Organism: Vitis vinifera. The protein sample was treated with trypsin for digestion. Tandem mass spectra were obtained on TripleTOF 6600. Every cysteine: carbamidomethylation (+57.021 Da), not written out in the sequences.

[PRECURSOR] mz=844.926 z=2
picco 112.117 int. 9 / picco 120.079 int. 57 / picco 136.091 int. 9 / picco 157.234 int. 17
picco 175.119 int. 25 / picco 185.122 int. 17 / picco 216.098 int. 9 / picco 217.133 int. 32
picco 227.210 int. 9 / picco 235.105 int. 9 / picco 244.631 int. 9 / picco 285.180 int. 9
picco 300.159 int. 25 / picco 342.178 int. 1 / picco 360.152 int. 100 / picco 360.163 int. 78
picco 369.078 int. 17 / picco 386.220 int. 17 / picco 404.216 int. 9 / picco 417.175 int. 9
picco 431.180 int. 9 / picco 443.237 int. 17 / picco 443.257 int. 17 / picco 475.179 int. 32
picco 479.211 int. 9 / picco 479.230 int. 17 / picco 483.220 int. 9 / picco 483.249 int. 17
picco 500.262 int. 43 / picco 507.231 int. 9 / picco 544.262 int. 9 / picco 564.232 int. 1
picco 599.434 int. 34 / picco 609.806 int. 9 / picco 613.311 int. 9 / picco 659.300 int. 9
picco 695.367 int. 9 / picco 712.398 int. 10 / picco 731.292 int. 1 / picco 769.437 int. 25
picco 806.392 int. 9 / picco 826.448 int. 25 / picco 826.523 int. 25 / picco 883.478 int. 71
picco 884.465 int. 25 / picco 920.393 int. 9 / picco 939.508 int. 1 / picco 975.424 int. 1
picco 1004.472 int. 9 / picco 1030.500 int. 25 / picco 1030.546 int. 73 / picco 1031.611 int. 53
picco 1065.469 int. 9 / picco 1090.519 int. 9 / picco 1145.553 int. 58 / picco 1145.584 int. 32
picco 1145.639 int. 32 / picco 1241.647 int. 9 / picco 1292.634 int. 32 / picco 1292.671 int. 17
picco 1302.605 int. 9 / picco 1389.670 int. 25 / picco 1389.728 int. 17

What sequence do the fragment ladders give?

Neutral precursor mass: 1687.837 Da, from m/z 844.926 at charge 2+.

y ladder, read from the C-terminal end, beginning with water plus a proton (19.018):
y1 175.119: +156.101 = R
y3 386.220: +211.101 = a gap consistent with N + P
y4 500.262: +114.042 = N
y6 712.398: +212.136 = a gap consistent with L/I + V
y7 769.437: +57.039 = G
y8 826.448: +57.011 = G
y9 883.478: +57.030 = G
y10 1030.546: +147.068 = F
y11 1145.584: +115.038 = D
y12 1292.634: +147.050 = F
y13 1389.670: +97.036 = P
Step from the last y ion to MH+: 299.17 = a gap consistent with L/I + W

b ions in order from the N-terminus, measured from a proton (1.007):
b2 185.122: +184.115 = a gap consistent with A + L/I
b3 300.159: +115.037 = D
b5 544.262: +244.103 = a gap consistent with F + P, or M(+15.99) + P
b6 659.300: +115.038 = D
b ion 920.393: +261.093 = a gap consistent with C(+57.02) + T, or F + N, or M(+15.99) + N

What the steps support is [184.115]DPFDFGGG[212.136]N[211.101]R; they leave the rest open.

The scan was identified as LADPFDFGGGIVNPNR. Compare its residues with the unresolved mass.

Gap 184.115 -> LA (184.121)
Gap 212.136 -> IV (212.152)
Gap 211.101 -> PN (211.096)
Whole peptide: calculated 1687.832 Da, measured 1687.837.

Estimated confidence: 99%
Marked peaks:
int DPF: 360.152
y10: 1030.546
y9: 883.478
immonium F: 120.079
y4: 500.262
int DPFD: 475.179
y11: 1145.584
y12: 1292.634
y1: 175.119
b3: 300.159
y7: 769.437
y8: 826.448
y13: 1389.670
b2: 185.122
y3: 386.220
y6: 712.398
y4-NH3: 483.220
int PFDF: 507.231
b5: 544.262
b6: 659.300
y13^2: 695.367
b7: 806.392
b9: 920.393
b11: 1090.519